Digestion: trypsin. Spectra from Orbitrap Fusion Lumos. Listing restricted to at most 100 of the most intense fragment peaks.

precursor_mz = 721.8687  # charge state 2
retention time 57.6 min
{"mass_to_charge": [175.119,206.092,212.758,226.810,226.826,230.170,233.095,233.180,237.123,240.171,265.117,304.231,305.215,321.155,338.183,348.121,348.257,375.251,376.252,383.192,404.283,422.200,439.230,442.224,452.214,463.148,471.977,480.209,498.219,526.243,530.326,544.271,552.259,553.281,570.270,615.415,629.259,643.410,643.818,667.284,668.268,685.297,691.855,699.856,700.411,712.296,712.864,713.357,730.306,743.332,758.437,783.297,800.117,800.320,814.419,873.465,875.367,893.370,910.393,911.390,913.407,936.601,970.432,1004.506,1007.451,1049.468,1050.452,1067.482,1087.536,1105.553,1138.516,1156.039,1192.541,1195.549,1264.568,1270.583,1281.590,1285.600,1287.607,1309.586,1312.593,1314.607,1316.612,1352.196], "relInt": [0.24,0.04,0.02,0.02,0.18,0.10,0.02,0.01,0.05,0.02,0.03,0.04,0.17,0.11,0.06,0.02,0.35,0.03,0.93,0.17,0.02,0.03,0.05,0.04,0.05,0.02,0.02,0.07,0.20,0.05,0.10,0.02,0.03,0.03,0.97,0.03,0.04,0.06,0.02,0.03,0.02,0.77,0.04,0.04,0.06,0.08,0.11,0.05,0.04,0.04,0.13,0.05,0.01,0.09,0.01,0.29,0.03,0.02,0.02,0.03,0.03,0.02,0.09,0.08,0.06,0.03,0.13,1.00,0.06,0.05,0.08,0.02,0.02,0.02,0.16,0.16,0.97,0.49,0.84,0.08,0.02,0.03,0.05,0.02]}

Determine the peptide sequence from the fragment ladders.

The 2+ precursor at m/z 721.8687 corresponds to a neutral mass of 1441.723 Da.

y fragments, read from the C-terminus, starting with one water and one proton (19.018):
y1 175.119: +156.101 = R
y2 338.183: +163.064 = Y
y3 439.230: +101.047 = T
y4 570.270: +131.040 = M
y5 685.297: +115.027 = D
y6 800.320: +115.023 = D
y7 913.407: +113.087 = L/I
y8 970.432: +57.025 = G
y9 1067.482: +97.050 = P
Intact peptide (MH+) less the final y ion: 375.25 = A with the terminal +304.21

We read the b series from the N-terminus, starting from a proton (1.007):
b1 376.252: +375.245 = A with the terminal +304.21
b3 530.326: +154.074 = a gap, perhaps G + P
b4 643.410: +113.084 = L/I
b5 758.437: +115.027 = D
b6 873.465: +115.028 = D
b7 1004.506: +131.041 = M
b8 1105.553: +101.047 = T
MH+ - H2O - last b ion: 319.17 = a gap, perhaps R + Y

[+304.2071]-APGLDDMTYR is the matched peptide, and its calculated mass is 1441.720 Da. Telling L from I takes more than these masses.

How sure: 0.99
What each peak is: 175.119 [y1] | 233.095 [MT internal] | 237.123 [TY-CO internal] | 265.117 [TY internal] | 305.215 [whole tag] | 321.155 [y2-NH3] | 338.183 [y2] | 348.121 [DMT internal] | 348.257 [a1] | 376.252 [b1] | 383.192 [PGLD internal] | 422.200 [y3-NH3] | 439.230 [y3] | 463.148 [DDMT internal] | 498.219 [PGLDD internal] | 530.326 [b3] | 552.259 [y4-H2O] | 570.270 [y4] | 615.415 [a4] | 629.259 [PGLDDM internal] | 643.410 [b4] | 667.284 [y5-H2O] | 668.268 [y5-NH3] | 685.297 [y5] | 712.864 [precursor-H2O²⁺] | 713.357 [precursor-NH3²⁺] | 758.437 [b5] | 783.297 [y6-NH3] | 800.320 [y6] | 873.465 [b6] | 913.407 [y7] | 970.432 [y8] | 1004.506 [b7] | 1049.468 [y9-H2O] | 1050.452 [y9-NH3] | 1067.482 [y9] | 1087.536 [b8-H2O] | 1105.553 [b8]